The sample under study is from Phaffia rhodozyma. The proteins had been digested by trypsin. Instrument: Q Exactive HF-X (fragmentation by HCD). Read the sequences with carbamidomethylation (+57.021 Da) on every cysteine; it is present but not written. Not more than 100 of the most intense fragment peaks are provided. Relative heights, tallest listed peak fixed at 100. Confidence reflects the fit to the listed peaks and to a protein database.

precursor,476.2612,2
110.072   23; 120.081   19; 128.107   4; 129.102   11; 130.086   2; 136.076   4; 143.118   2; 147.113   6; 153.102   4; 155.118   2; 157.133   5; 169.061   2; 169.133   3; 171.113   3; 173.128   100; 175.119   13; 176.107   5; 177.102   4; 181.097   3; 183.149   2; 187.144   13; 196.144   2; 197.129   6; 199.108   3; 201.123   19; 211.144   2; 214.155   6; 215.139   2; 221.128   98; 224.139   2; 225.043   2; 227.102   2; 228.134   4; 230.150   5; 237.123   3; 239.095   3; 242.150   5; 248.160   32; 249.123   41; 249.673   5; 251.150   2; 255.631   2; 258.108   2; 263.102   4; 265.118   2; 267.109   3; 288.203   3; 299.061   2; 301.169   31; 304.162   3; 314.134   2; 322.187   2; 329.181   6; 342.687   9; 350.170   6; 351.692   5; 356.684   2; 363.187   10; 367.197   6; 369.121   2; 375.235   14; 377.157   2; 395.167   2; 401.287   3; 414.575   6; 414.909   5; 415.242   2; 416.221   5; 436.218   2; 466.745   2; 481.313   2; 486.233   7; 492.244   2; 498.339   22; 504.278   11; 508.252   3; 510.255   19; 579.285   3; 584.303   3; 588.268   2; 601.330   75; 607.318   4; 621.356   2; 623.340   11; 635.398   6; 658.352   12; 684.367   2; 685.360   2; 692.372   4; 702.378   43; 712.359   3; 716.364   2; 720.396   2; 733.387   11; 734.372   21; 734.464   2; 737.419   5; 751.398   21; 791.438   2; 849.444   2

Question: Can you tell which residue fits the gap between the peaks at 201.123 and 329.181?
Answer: Gap of 128.058 observed, consistent with residue mass 128.059 for glutamine (Q).

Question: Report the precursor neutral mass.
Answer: In daltons, 950.508, from (m/z − 1.00728) × 2.

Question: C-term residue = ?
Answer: K = lysine.

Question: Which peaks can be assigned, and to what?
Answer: 173.128: a2, 248.160: y2, 734.372: y6-NH3, 751.398: y6, 201.123: b2, 510.255: y4, 120.081: Imm-F, 623.340: y5, 733.387: y6-H2O, 129.102: y1-H2O, 363.187: y3, 147.113: y1, 367.197: y6-H2O²⁺, 329.181: b3, 230.150: y2-H2O, 492.244: y4-H2O, 130.086: y1-NH3, 255.631: y4²⁺

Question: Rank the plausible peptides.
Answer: TVQIFDTK
ID confidence: very high, 99%

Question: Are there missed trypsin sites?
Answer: None.

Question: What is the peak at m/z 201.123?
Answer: Peak m/z 201.123 -> b2: the first 2 residues (TV), charge 1+.

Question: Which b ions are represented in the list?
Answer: b2 and b3.